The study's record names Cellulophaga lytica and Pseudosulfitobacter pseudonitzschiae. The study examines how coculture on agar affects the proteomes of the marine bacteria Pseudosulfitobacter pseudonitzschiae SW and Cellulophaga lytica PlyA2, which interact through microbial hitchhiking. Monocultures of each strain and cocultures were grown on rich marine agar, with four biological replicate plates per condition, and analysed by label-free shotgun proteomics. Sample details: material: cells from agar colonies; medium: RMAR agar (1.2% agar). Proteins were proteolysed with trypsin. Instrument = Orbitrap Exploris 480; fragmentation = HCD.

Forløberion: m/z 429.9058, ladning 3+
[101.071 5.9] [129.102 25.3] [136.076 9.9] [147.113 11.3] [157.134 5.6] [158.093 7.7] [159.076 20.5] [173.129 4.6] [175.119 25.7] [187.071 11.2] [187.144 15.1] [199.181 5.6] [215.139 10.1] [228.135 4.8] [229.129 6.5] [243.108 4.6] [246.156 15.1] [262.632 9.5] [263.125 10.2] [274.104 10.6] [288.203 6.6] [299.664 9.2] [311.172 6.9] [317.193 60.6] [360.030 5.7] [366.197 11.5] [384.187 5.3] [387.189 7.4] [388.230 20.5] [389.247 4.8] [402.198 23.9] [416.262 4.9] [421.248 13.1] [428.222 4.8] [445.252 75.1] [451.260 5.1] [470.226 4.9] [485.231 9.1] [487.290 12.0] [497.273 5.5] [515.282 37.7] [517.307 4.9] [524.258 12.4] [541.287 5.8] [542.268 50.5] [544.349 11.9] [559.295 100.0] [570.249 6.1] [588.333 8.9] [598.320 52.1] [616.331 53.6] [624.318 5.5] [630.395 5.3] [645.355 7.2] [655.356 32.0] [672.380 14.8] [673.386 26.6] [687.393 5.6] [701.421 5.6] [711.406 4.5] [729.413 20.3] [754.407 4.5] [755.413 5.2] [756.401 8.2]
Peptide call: KSGEITLNGAAAR
Estimated probability: 0.99
Chemical formula: C53H94N18O19 | Monoisotopic mass: 1286.6943 Da | Explained intensity: 75% | Backbone bonds with an ion: 9 of 12 | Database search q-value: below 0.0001 | Source protein: Aspartate 1-decarboxylase (panD, F0RES6) | Protein's organism: Cellulophaga lytica
Peak identities: 175.119 -> y1, 246.156 -> y2, 317.193 -> y3, 388.230 -> y4, 445.252 -> y5, 559.295 -> y6, 672.380 -> y7, 402.198 -> b4, 515.282 -> b5, 616.331 -> b6, 729.413 -> b7, 158.093 -> y1-NH3, 229.129 -> y2-NH3, 428.222 -> y5-NH3, 542.268 -> y6-NH3, 655.356 -> y7-NH3, 755.413 -> y8-H2O, 756.401 -> y8-NH3, 384.187 -> b4-H2O, 497.273 -> b5-H2O, 598.320 -> b6-H2O, 299.664 -> b6-H2O++, 711.406 -> b7-H2O, 487.290 -> a5, 588.333 -> a6, 701.421 -> a7, 159.076 -> internal GE-CO, 187.071 -> internal GE, 187.144 -> internal IT-CO, 215.139 -> internal IT, 228.135 -> internal LN, 243.108 -> internal NGA, 274.104 -> internal SGE, 387.189 -> internal SGEI